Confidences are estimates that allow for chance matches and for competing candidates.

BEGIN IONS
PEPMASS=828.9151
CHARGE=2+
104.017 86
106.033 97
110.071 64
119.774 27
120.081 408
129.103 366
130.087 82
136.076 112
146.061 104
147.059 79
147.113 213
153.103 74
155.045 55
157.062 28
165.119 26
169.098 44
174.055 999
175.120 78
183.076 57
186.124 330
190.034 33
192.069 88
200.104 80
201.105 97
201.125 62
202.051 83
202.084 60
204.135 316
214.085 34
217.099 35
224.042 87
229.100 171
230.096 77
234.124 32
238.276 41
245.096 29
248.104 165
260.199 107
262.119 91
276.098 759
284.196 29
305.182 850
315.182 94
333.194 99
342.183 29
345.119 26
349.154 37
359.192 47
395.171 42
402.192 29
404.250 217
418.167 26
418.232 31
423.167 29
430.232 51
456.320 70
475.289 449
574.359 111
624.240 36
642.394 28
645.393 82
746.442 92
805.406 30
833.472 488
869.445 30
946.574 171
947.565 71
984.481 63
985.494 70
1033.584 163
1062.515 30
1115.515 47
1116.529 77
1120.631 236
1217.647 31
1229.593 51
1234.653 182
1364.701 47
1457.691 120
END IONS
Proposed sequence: GW(diox)FNSSLSTAVAVTGK
Confidence in the match: 90%
Other candidates: none
Modified residues: dioxidation on W2 | Chemical formula: C73H113N19O25 | Mass error: +0.1 ppm | Cleavages seen: 13 of 15 | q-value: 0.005 | Protein match: Isoleucine--tRNA ligase (ileS, Q45477) | Observed mass: 1655.816 Da | Order not fixed by the main ion series: G1-W2, S6-L7
Annotation: 120.081 = F immonium, 129.103 = y1-H2O, 130.087 = y1-NH3, 147.113 = y1, 186.124 = y2-H2O, 201.125 = internal SL, 202.084 = internal NS, 204.135 = y2, 234.124 = internal FN-CO, 248.104 = a2, 262.119 = internal FN, 276.098 = b2, 305.182 = y3, 359.192 = internal STAV, 395.171 = a3, 404.250 = y4, 423.167 = b3, 475.289 = y5, 574.359 = y6, 624.240 = b5, 645.393 = y7, 746.442 = y8, 833.472 = y9, 1033.584 = y11, 1120.631 = y12, 1217.647 = y13-NH3, 1234.653 = y13, 1364.701 = y14-NH3

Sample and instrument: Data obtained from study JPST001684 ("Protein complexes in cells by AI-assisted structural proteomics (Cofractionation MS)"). Taxonomy: Bacillus subtilis subsp. subtilis str. 168. Sample details: strain: 168. Digestion: trypsin. Mass spectrometer used: Q Exactive.